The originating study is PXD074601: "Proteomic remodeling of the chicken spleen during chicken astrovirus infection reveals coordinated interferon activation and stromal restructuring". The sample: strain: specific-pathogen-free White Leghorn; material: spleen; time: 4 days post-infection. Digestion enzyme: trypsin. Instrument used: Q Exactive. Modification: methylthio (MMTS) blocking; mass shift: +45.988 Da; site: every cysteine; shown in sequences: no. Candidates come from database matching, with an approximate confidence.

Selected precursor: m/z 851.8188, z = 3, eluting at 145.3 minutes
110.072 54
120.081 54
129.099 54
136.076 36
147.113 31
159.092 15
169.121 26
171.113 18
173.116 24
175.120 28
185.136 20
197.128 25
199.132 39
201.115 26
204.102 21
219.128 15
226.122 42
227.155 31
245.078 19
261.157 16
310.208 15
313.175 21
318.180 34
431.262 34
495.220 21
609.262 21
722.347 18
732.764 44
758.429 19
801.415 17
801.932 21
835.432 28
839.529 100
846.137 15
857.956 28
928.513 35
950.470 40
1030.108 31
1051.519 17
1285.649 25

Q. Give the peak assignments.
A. {"110.072": "imm H", "147.113": "y1+", "171.113": "int GI", "197.128": "int PV", "245.078": "b2+", "261.157": "y2+", "318.180": "y3+", "431.262": "y4+", "495.220": "b4+", "609.262": "b5+", "722.347": "b6+", "732.764": "y20+++", "801.415": "b14++", "835.432": "b7+", "839.529": "y8+", "846.137": "precursor-NH3+++", "857.956": "b15++", "950.470": "b8+", "1030.108": "y19++", "1285.649": "b11-H2O+"}

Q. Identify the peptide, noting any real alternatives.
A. N[Deamidated]ELHNLLDKPQLQGIPVLVLGNK 98%